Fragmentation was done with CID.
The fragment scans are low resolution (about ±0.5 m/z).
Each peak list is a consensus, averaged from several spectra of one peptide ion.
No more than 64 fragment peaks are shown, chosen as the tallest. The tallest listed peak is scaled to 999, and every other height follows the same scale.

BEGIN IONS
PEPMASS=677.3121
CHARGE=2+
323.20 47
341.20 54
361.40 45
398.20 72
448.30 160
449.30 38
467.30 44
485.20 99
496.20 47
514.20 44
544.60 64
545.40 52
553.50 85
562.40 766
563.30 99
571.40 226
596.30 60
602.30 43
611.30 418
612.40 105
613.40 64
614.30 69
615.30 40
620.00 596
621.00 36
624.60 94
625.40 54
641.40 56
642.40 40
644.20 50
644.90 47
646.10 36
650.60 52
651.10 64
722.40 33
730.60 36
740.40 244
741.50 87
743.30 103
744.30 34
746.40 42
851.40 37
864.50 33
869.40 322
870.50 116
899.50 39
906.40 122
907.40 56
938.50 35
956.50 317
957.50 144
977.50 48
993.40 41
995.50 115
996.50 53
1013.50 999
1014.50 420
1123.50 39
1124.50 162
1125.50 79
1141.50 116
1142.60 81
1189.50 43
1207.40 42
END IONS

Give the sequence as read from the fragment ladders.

The neutral mass calculated from the precursor m/z 677.3121 and charge 2+ is 1352.610 Da.

From a start of water plus a proton (19.018), the y ions read from the C-terminal end:
y(n) 361.40: +342.38 = tentatively R + W, order unknown
y(n) 448.30: +86.90 = S
y(n) 611.30: +163.00 = Y
y(n) 740.40: +129.10 = E
y(n) 869.40: +129.00 = E
y(n) 956.50: +87.10 = S
y(n) 1013.50: +57.00 = G
y(n) 1141.50: +128.00 = K/Q
Between the last y ion and the whole peptide (MH+): 212.12 = tentatively D + P, or L/I + V, order unknown

The b series is read from the N-terminus and starts from a proton (1.007):
b(n) 341.20: +340.19 = a gap, not read here
b(n) 398.20: +57.00 = G
b(n) 485.20: +87.00 = S
b(n) 614.30: +129.10 = E
b(n) 743.30: +129.00 = E
b(n) 906.40: +163.10 = Y
b(n) 993.40: +87.00 = S
b(n) 1207.40: +214.00 = tentatively D + V, or L/I + T, order unknown
The whole peptide (MH+ - H2O) lies 128.21 above the last b ion, matching K/Q

What the steps support is <212.12>(K/Q)GSEEYS<214.00>(K/Q); they leave the rest open.

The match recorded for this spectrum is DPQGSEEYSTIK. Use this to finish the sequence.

212.12 = DP (calculated 212.080)
214.00 = TI (calculated 214.132)
The whole peptide comes to 1352.610 Da, against 1352.610 measured.

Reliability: 99%
Fragment matches: 1013.50 (y(9)) | 562.40 (y(10)-18^2) | 620.00 (y(11)^2) | 1014.50 (y(9) 13C) | 611.30 (y(5)) | 869.40 (y(7)) | 956.50 (y(8)) | 740.40 (y(6)) | 571.40 (y(10)^2) | 1124.50 (y(10)-17) | 448.30 (y(4)) | 957.50 (y(8) 13C) | 906.40 (b(8)) | 1141.50 (y(10)) | 870.50 (y(7) 13C) | 995.50 (y(9)-18) | 612.40 (y(5) 13C) | 743.30 (b(7)) | 485.20 (b(5)) | 741.50 (y(6) 13C) | 1142.60 (y(10) 13C) | 1125.50 (y(10)-17 13C) | 398.20 (b(4)) | 614.30 (b(6)) | 596.30 (b(6)-18) | 907.40 (b(8) 13C) | 341.20 (b(3)) | 323.20 (b(3)-18) | 361.40 (y(3)) | 467.30 (b(5)-18) | 1189.50 (b(11)-18) | 1207.40 (b(11)) | 993.40 (b(9)) | 1123.50 (y(10)-18) | 449.30 (y(4) 13C) | 851.40 (y(7)-18) | 938.50 (y(8)-18) | 744.30 (b(7) 13C) | 722.40 (y(6)-18)